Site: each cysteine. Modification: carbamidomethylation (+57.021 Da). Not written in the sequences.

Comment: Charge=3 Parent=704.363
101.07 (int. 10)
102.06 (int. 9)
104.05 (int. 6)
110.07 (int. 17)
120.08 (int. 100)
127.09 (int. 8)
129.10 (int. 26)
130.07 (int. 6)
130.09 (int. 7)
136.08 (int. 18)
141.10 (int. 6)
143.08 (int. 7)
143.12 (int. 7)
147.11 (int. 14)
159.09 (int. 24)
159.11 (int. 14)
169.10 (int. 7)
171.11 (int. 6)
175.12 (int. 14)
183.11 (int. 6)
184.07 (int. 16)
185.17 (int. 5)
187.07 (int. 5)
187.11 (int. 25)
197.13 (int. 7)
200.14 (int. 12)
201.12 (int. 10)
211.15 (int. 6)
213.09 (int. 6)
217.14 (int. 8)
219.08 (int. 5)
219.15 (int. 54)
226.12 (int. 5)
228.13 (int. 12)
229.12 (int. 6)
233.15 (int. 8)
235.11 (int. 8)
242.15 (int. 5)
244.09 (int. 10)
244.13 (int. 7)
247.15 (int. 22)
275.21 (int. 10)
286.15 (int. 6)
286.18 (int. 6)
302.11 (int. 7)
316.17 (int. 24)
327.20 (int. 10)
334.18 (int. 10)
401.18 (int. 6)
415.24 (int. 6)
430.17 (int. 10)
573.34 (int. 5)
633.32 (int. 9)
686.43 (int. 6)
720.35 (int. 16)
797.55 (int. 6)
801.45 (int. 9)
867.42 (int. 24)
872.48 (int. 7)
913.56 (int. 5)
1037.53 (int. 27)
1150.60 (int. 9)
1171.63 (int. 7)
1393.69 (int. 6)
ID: VFSVVWDQLGIFSGGEDKK, 99%
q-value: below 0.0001
Protein match: Ribosome biogenesis protein ytm1 (ytm1, Q9C2I5)
Residues: 457-475
Organism: Neurospora crassa
Order not fixed by the main ion series: V1-F2, V4-W6, D7-Q8, G10-I11, G14-D17
Annotated peaks:
  101.07 imm Q
  102.06 imm E
  120.08 imm F
  129.10 y1-H2O
  130.09 y1-NH3
  143.12 internal LG-CO
  147.11 y1
  159.09 imm W
  171.11 internal LG
  187.11 y3-NH3²⁺
  219.15 a2
  235.11 internal FS
  242.15 internal QL
  244.09 internal DQ
  244.13 internal DK
  247.15 b2
  275.21 y2
  302.11 internal WD
  316.17 b3-H2O
  334.18 b3
  415.24 b4-H2O
  430.17 internal WDQ
  633.32 y6
  720.35 y7
  867.42 y8
  1037.53 y10
  1150.60 y11
  1393.69 y13

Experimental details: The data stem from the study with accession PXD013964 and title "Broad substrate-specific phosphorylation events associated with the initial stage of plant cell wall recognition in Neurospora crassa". Organism(s): Neurospora crassa. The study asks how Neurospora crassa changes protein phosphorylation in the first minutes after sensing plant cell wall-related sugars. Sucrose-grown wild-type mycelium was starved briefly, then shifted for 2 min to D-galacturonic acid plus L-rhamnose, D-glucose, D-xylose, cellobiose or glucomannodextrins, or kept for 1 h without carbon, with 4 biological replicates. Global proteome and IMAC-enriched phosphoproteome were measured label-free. Recorded for this sample: strain: FGSC 2489; genotype: wild type; medium: Vogel's salts, pre-grown on 2% sucrose; treatment: D-galacturonic acid + L-rhamnose; dose: 1 mM each; time: 2 minute. For digestion, trypsin was used. Acquisition instrument: Q Exactive.